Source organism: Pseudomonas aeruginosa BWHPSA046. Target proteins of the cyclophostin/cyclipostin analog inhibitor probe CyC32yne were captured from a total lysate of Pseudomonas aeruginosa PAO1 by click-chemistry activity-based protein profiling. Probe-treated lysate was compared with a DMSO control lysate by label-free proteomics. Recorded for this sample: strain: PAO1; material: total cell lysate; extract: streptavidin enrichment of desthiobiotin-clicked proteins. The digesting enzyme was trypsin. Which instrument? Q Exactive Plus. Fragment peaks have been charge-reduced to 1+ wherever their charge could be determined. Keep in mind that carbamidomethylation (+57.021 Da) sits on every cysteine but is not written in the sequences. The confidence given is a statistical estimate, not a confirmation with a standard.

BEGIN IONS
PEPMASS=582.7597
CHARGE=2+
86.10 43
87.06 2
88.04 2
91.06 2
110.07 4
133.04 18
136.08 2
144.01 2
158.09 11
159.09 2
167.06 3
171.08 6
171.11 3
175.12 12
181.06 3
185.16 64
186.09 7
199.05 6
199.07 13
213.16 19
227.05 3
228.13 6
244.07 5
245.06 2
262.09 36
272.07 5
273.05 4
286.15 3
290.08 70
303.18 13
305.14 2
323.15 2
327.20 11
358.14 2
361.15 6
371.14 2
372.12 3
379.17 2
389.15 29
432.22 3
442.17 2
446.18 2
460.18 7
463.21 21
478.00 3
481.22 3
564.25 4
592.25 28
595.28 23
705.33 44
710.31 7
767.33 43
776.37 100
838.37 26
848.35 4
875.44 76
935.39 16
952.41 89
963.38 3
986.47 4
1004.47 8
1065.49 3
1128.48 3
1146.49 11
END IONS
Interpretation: CEVALECGAR
Confidence in the match: confident, 99%
Mods: only the fixed ones; Precursor mass error: -1.3 ppm; Explained intensity: 57%; Bonds covered: 8 of 9; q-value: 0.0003; Observed mass: 1163.505 Da
Peak assignments:
| m/z | ion |
|---|---|
| 86.10 | imm. L/I |
| 133.04 | a1 |
| 158.09 | y1-NH3 |
| 171.11 | internal-VA |
| 175.12 | y1 |
| 262.09 | a2 |
| 272.07 | b2-H2O |
| 286.15 | y3-NH3 |
| 290.08 | b2 |
| 303.18 | y3 |
| 361.15 | a3 |
| 371.14 | b3-H2O |
| 389.15 | b3 |
| 442.17 | b4-H2O |
| 446.18 | y4-NH3 |
| 460.18 | b4 |
| 463.21 | y4 |
| 592.25 | y5 |
| 705.33 | y6 |
| 776.37 | y7 |
| 875.44 | y8 |
| 986.47 | y9-H2O |
| 1004.47 | y9 |